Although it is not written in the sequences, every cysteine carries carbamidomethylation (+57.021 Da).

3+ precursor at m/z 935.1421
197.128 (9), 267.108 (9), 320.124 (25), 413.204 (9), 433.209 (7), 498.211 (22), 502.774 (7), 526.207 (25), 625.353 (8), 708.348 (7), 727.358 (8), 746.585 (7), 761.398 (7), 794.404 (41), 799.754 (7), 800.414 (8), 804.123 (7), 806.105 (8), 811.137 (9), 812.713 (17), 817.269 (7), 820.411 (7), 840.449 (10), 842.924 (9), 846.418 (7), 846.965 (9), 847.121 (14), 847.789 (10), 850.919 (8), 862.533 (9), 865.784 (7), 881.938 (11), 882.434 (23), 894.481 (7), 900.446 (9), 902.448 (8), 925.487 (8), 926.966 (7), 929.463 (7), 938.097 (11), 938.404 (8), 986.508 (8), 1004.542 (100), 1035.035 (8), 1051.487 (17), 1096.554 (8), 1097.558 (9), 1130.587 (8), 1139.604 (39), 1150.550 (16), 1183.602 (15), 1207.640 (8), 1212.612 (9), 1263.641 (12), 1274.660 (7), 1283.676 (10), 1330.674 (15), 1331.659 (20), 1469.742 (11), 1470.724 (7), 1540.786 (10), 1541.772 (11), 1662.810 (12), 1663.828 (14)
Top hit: VCEHPLSDIVIAGEAAHPLPHTFHR
Certainty: 0.90
Close rivals: -
Modifications: only the fixed ones; Monoisotopic mass: 2802.4024 Da; Explained intensity: 46%; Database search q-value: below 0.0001; Protein match: E3 ubiquitin-protein ligase MYCBP2 (MYCBP2, O75592)
Fragment matches:
1004.542,y8
794.404,y6
1139.604,y21++
526.207,b4
498.211,a4
1051.487,b9
1150.550,b10
1662.810,b16
1263.641,b11
1469.742,y13
1540.786,y14
1283.676,y11
267.108,EH internal
413.204,PLSD internal
900.446,b17++
938.404,b8
625.353,PLSDIV internal
929.463,parent-NH3+++
502.774,y8++

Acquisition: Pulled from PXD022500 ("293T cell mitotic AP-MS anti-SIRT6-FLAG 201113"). Species sampled: Homo sapiens. Recorded for this sample: strain: HEK293T; material: cells; treatment: paclitaxel (mitotic arrest); time: mitosis; medium: DMEM with 10% fetal bovine serum; extract: anti-FLAG immunoprecipitation, in-gel digest. Proteolytic enzyme: trypsin. Data were collected with HCD fragmentation on Q Exactive HF.